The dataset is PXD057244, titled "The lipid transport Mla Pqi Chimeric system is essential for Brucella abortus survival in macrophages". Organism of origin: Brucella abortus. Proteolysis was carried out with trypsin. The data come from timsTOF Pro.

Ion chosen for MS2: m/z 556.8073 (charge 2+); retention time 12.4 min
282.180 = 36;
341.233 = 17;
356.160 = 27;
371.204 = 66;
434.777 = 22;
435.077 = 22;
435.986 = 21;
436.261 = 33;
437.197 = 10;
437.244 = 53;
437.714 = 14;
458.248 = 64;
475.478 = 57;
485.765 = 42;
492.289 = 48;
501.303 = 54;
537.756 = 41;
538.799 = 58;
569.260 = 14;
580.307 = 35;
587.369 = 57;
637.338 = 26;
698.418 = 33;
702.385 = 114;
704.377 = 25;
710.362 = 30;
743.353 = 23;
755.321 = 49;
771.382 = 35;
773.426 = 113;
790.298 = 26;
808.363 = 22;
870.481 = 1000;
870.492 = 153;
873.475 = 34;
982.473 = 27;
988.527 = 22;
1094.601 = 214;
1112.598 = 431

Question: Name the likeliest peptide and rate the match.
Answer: ELPADAKGGVR
Est. probability: 99%

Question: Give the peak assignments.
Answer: y6 587.369; y7 +D 702.385; y8 +A 773.426; y9 +P 870.481; y10^2 +L 492.289; y4-NH3 371.204; internal LPA 282.180

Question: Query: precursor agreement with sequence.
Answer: The error is +1.3 ppm, given a calculated m/z of 556.8066.

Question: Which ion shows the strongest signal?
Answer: mz=870.481; ion=y9; description=the last 9 residues (PADAKGGVR), charge 1+

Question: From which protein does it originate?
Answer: Succinate--CoA ligase [ADP-forming] subunit beta (sucC, Q57AX2), residues 61 to 71.

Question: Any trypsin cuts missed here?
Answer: 1 missed, following K7.